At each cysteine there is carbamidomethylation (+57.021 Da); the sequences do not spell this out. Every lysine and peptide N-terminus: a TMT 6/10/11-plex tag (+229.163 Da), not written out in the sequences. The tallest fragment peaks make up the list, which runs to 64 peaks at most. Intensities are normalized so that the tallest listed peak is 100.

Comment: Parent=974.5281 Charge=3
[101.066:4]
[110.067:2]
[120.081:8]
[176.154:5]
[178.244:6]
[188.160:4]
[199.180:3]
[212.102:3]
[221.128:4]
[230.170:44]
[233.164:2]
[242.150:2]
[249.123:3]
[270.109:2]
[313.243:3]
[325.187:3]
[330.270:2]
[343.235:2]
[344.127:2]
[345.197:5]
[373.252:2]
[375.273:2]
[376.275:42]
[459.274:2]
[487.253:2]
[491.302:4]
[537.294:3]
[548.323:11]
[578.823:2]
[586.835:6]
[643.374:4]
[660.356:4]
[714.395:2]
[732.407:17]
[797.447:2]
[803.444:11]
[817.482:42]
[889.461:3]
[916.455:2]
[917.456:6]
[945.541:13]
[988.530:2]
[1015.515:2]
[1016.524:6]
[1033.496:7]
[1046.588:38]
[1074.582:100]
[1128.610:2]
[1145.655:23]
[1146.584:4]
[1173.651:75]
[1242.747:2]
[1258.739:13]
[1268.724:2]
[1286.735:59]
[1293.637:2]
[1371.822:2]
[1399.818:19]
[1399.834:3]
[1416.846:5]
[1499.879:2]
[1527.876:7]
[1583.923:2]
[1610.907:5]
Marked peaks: 376.275 (y1 +K), 491.302 (y2 +D), 548.323 (y3 +G), 732.407 (y5 +SP), 803.444 (y6 +A), 1033.496 (y8 +DD), 1146.584 (y9 +L), 345.197 (b1 +D), 817.482 (b3 +KD), 945.541 (b4 +Q), 1074.582 (b5 +E), 1173.651 (b6 +V), 1286.735 (b7 +L), 1399.818 (b8 +L), 1527.876 (b9 +Q), 714.395 (y5-H2O), 1268.724 (b7-H2O), 1610.907 (b10-H2O), 1046.588 (a5), 1145.655 (a6), 1258.739 (a7), 1371.822 (a8), 1499.879 (a9), 221.128 (int(TF-CO)), 242.150 (int(LQ)), 249.123 (int(TF)), 270.109 (int(PGD)), 120.081 (immonium F), 230.170 (cleaved tag)
Suggested sequence: DKDQEVLLQTFLDDASPGDK
P(correct): 0.99
Not ruled out: none close
Modified residues: only the fixed ones | Protein: Apolipoprotein B-100 (APOB, P04114) | Position in protein: 538-557 | Measured neutral mass: 2920.562 Da | Order not shown by the fragments: K2-D3, T10-F11, S16-P17

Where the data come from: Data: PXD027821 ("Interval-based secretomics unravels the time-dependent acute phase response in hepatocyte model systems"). Taxon: Homo sapiens. Sample details: material: secretome (cell culture supernatant). Digestion protease: trypsin. Data acquired on Q Exactive.